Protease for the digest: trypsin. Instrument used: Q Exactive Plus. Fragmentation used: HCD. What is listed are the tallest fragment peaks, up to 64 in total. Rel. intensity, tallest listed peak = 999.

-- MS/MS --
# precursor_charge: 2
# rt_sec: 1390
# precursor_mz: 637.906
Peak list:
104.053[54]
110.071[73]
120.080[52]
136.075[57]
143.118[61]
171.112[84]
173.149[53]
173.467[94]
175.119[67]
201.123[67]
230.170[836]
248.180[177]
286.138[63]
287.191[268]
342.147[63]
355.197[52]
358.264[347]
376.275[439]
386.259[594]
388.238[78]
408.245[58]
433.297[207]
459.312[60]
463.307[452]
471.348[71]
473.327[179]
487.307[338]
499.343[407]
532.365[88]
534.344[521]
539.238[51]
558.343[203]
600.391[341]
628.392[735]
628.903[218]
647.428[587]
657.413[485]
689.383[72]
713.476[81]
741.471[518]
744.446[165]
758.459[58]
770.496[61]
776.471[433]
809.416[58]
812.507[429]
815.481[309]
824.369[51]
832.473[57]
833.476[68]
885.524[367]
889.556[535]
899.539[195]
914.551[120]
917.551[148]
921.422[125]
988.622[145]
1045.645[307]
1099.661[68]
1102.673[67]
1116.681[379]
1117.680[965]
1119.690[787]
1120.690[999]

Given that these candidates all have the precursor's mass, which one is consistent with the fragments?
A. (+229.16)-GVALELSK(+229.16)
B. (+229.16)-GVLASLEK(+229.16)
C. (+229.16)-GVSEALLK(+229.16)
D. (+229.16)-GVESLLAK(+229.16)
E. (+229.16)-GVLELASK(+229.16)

Option E. Count the b and y ions that match: 8 for A, 10 for B, 6 for C, 6 for D and 13 for E.

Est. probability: 99%
Fragment ions: {"cleaved tag": 230.17, "b(1)": 287.19, "a(2)": 358.26, "y(1)": 376.28, "b(2)": 386.26, "y(2)": 463.31, "a(3)": 471.35, "b(3)": 499.34, "y(3)": 534.34, "precursor-H2O++": 628.90, "y(4)": 647.43, "a(5)": 713.48, "b(5)": 741.47, "y(5)-H2O": 758.46, "y(5)": 776.47, "b(6)": 812.51, "y(6)": 889.56, "b(7)": 899.54, "y(7)": 988.62}